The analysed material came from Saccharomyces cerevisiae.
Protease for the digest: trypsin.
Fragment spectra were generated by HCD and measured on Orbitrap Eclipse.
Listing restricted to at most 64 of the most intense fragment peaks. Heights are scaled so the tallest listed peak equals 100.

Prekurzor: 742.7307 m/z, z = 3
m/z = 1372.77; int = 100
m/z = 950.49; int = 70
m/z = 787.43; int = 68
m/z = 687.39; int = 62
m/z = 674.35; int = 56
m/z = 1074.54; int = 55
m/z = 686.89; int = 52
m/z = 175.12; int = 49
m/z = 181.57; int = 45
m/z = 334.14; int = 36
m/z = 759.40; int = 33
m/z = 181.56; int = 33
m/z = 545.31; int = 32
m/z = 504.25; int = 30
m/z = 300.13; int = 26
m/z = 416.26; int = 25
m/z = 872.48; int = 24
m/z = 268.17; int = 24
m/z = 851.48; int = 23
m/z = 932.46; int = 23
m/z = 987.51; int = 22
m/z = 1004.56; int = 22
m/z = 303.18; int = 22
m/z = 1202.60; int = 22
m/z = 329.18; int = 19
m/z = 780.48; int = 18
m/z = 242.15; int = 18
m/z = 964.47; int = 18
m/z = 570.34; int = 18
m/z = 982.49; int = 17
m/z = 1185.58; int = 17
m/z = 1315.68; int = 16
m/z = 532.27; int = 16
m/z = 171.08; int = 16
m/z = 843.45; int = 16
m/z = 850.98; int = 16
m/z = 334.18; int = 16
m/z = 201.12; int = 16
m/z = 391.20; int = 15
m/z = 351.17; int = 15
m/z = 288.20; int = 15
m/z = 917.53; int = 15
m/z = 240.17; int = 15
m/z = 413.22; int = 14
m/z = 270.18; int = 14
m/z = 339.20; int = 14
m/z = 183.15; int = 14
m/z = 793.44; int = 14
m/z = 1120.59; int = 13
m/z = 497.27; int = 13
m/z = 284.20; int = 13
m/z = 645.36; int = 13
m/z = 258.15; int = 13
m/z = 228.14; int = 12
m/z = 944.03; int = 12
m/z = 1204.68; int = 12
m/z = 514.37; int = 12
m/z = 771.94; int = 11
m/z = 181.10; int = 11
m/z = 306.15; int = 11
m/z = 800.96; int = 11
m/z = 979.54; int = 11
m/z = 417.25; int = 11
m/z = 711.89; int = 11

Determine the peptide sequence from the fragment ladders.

Precursor: m/z 742.7307; charge: 3+; neutral mass: 2225.170 Da.

y ladder (C-terminus first), start = water + proton (19.018):
y1 175.12: +156.10 = R
y2 288.20: +113.08 = L/I
y3 417.25: +129.05 = E
y4 532.27: +115.02 = D
y5 645.36: +113.09 = L/I
y6 759.40: +114.04 = N
y7 872.48: +113.08 = L/I
y8 987.51: +115.03 = D
y9 1074.54: +87.03 = S
y10 1202.60: +128.06 = Q
y11 1315.68: +113.08 = L/I
Last y ion to whole peptide (MH+): 910.50 = a stretch that the mass alone does not identify

Series: b; read from: N-terminus; start: a proton (1.007):
b? 300.13: +299.12 = a stretch that the mass alone does not identify
b? 413.22: +113.09 = L/I

From b 413.22, y 1315.68 and the neutral mass: 498.28 = a stretch that the mass alone does not identify

Partial sequence: [gap 299.12]L[gap 498.28]LQSDLNLDELR. L = Leu or Ile.

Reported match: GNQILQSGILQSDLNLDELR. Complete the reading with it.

GNQ weighs 299.123, for the gap of 299.12.
LQSGI weighs 498.280, for the gap of 498.28.
The peptide's calculated mass is 2225.165 Da.

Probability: 99%
Fragment assignments: 175.12: y1 | 288.20: y2 | 417.25: y3 | 532.27: y4 | 645.36: y5 | 759.40: y6 | 872.48: y7 | 987.51: y8 | 1074.54: y9 | 1202.60: y10 | 1315.68: y11 | 300.13: b3 | 413.22: b4 | 1185.58: y10-NH3 | 258.15: int(SGI) | 284.20: int(GIL) | 329.18: int(LQS)